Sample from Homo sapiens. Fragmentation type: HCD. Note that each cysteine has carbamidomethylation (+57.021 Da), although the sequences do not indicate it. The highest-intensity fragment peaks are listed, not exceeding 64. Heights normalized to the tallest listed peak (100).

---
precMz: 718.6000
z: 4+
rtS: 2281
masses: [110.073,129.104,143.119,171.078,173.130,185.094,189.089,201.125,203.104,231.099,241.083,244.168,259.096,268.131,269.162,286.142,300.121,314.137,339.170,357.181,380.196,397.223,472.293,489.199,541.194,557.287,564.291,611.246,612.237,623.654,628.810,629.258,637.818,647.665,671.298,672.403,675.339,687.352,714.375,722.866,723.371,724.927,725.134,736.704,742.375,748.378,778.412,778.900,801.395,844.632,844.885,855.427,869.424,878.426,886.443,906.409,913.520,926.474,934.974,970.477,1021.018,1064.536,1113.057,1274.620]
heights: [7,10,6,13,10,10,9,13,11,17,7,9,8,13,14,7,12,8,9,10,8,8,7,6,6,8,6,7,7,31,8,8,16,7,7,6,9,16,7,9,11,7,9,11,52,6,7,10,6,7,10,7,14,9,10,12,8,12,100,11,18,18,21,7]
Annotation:
110.07	immonium H
171.08	b2-H2O
185.09	int. PS
189.09	b2
203.10	int. TE-CO
231.10	int. TE
268.13	int. PST-H2O
269.16	y2
286.14	int. PST
300.12	b3-H2O
314.14	int. PTD
357.18	int. APST
380.20	y3-NH3
397.22	y3
489.20	b5
623.65	y16+++
629.26	b7-H2O
714.38	y12++
742.38	y20+++
748.38	y6
778.41	y13++
886.44	y15++
926.47	y16-NH3++
934.97	y16++
970.48	y17++
1021.02	y18++
1064.54	y19++
1113.06	y20++
Best match: STENGSAPSTAPTDQSRPPLEHVDQHL
Conf.: 99%
Next best: none
Mods: none; Monoisotopic mass: 2870.3431 Da; Precursor error: +9.7 ppm; Intensity explained: 59%; Neutral mass: 2870.371 Da; Order not fixed by the main ion series: S1-T2, E3-G5, S6-A7, T13-D14, S16-E21, H22-D24, H26-L27